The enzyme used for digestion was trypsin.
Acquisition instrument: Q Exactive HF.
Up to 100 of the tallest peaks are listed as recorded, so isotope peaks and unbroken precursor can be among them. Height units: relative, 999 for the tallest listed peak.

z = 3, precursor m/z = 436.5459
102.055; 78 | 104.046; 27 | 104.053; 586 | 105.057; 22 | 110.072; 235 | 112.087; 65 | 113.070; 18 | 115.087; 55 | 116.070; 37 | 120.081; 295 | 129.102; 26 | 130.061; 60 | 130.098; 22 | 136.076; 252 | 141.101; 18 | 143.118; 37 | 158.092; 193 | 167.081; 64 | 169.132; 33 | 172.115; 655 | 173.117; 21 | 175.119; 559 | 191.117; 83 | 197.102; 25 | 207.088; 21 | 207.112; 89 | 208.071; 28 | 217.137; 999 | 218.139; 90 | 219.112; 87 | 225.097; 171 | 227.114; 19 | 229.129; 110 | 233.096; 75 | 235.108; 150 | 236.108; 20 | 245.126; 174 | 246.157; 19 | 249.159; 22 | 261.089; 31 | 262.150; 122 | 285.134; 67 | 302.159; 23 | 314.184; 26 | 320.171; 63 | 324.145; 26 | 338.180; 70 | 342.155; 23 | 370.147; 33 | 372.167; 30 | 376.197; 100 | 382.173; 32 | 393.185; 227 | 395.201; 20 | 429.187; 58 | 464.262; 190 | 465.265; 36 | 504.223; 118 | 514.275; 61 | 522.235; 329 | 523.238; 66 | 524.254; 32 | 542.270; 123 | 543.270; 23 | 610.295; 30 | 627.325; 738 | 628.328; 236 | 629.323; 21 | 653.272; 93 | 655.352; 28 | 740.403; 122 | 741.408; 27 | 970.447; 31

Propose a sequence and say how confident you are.
ISHFGLMEMSR
Assignment confidence: 0.99
Close rivals: none in contention

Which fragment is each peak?
102.06 (imm E), 104.05 (imm M), 105.06 (imm M isotope), 110.07 (imm H), 112.09 (imm R-NH3), 120.08 (imm F), 158.09 (y1-NH3), 175.12 (y1), 197.10 (y3++), 245.13 (y2-NH3), 262.15 (y2), 320.17 (b3-H2O), 338.18 (b3), 342.16 (int HFG), 372.17 (int SHF), 393.19 (y3), 429.19 (int SHFG), 504.22 (y4-H2O), 514.28 (a5), 522.24 (y4), 523.24 (y4 isotope), 524.25 (b5-H2O), 542.27 (b5), 543.27 (b5 isotope), 653.27 (y5), 655.35 (b6), 970.45 (y8)